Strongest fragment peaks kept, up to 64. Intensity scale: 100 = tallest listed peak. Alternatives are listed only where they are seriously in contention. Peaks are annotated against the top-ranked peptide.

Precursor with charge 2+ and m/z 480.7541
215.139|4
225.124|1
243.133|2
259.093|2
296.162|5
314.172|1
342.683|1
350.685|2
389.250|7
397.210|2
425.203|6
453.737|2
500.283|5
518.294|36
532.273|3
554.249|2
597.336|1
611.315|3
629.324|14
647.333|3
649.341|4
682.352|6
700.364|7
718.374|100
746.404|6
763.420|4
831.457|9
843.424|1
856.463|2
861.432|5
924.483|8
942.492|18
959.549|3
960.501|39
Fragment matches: y(2) +K(hib)R (389.25), y(3) +E (518.29), y(4) +E (647.33), y(5) +A (718.37), y(6) +L (831.46), b(2) +EL (243.13), b(3) +A (314.17), y(3)-H2O (500.28), y(4)-H2O (629.32), y(5)-H2O (700.36), y(5)-H2O^2 (350.69), b(2)-H2O (225.12), b(3)-H2O (296.16), b(4)-H2O (425.20), b(5)-H2O (554.25), a(2) (215.14), precursor (960.50), internal EE (259.09)
Best hit: ELAEEK(hib)R
Probability correct: 0.45
Could also be: EIAEEK(hib)R, probability 0.45
The I/L forms fit the peaks equally well.

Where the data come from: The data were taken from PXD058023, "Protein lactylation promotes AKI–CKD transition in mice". The biological source of the sample is Mus musculus. Sample conditions: material: kidney. The digest was prepared with trypsin. Data acquired on timsTOF Pro. Fragments with a clear isotope pattern were recalculated as singly charged ions.